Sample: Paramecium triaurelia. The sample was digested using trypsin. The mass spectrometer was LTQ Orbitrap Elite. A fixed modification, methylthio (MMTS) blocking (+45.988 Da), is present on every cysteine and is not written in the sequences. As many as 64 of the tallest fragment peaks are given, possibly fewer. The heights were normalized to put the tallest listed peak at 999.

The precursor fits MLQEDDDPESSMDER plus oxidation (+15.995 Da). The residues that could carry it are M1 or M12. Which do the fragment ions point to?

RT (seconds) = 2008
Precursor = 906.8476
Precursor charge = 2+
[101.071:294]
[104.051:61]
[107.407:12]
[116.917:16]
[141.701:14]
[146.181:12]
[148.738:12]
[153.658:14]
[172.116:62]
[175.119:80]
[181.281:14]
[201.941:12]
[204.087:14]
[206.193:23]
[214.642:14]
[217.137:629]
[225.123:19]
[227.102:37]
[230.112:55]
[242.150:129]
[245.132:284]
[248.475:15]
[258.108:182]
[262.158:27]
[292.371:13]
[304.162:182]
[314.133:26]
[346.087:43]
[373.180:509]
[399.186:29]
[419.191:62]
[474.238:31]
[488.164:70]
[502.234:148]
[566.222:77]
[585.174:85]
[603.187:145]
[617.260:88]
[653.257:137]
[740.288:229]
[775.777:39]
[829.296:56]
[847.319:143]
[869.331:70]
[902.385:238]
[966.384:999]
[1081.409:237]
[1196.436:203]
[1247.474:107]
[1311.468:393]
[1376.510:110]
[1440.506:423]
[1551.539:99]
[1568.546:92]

The modification is assigned to M12: MLQEDDDPESSM[+15.9949]DER. Fits M12, not M1: y8 at 966.384, y11 at 1311.468 and y12 at 1440.506.

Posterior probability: 0.99
Ions assigned: immonium Q 101.07, immonium M 104.05, y1 175.12, a2 217.14, PE internal 227.10, QE-CO internal 230.11, LQ internal 242.15, b2 245.13, QE internal 258.11, y2 304.16, PES internal 314.13, DDD internal 346.09, y3 419.19, a4 474.24, QEDD internal 488.16, b4 502.23, y4 566.22, b5 617.26, y5 653.26, y6 740.29, y13-H2O++ 775.78, b7-H2O 829.30, b7 847.32, y7 869.33, y8-CH4SO 902.39, y8 966.38, y9 1081.41, y10 1196.44, b11 1247.47, y11 1311.47, b12-H2O 1376.51, y12 1440.51, y13-NH3 1551.54